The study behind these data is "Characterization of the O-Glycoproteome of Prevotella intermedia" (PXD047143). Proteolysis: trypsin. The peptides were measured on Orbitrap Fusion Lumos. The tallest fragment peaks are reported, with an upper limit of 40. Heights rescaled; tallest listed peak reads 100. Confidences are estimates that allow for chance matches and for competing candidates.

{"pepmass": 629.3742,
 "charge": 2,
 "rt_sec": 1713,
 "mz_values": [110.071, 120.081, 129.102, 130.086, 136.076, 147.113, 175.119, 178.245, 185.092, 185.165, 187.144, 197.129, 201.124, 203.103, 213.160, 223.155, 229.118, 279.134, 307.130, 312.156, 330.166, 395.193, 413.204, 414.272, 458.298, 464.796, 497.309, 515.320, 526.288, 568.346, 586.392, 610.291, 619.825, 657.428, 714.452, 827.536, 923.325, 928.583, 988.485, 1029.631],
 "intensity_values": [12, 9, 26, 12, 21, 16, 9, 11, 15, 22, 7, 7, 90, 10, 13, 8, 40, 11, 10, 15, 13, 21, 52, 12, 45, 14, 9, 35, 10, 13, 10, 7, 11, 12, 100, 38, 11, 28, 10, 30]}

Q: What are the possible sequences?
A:
1. DITTIGAKPTIK, almost certain

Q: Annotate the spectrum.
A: y1-H2O (129.102), y1-NH3 (130.086), y1 (147.113), int TT-H2O (185.092), a2 (201.124), int TT (203.103), b2 (229.118), b3-H2O (312.156), b3 (330.166), b4-H2O (413.204), y8++ (414.272), y4 (458.298), y9++ (464.796), y10++ (515.320), b5-H2O (526.288), y5 (586.392), y6 (657.428), y7 (714.452), y8 (827.536), y9 (928.583), y10 (1029.631)

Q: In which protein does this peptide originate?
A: S9 family peptidase (CLI71_08980, A0A2A6EE75), residues 454 to 465 (not unique: other genes encoding it, 13).